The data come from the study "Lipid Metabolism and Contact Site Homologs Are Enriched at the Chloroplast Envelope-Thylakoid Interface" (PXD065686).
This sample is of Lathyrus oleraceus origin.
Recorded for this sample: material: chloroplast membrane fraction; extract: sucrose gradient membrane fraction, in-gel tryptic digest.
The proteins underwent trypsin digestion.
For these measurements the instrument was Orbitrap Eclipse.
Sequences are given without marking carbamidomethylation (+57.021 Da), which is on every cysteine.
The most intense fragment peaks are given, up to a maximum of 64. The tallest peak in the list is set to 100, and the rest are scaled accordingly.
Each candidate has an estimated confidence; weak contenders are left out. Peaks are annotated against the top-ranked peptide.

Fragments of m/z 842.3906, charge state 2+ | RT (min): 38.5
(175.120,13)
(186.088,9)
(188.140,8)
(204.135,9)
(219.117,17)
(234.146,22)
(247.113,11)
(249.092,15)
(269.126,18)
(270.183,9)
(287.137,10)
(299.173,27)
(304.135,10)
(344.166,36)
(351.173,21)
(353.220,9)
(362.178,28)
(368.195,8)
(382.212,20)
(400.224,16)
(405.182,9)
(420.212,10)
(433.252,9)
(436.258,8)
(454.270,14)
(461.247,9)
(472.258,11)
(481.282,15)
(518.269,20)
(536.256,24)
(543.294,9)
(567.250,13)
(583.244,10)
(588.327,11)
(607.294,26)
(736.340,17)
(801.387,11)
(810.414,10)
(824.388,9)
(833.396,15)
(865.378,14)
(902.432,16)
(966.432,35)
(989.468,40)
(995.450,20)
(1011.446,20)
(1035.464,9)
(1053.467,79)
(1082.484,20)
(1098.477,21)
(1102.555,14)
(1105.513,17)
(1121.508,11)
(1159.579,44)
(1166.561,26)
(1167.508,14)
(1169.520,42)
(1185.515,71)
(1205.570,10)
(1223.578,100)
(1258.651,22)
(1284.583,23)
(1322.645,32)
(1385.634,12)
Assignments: 234.146 is y2; 269.126 is GQT-H2O internal; 287.137 is GQT internal; 299.173 is b3; 382.212 is b4-H2O; 400.224 is b4; 420.212 is y4; 481.282 is b5-H2O; 583.244 is y5; 833.396 is parent-H2O^2; 1011.446 is y9; 1098.477 is y10; 1167.508 is y11-H2O; 1185.515 is y11; 1284.583 is y12; 1385.634 is y13
Call: LGQTVSSGELEM(diox)ADSK 90%
Formula: C67H114N18O30S; Monoisotopic mass: 1682.7669 Da; Mass error: -0.1 ppm; Bond coverage: 8 of 15; Measured neutral mass: 1682.767 Da; Stretches of unproven order: L1-Q3, G8-E11, A13-D14, S15-K16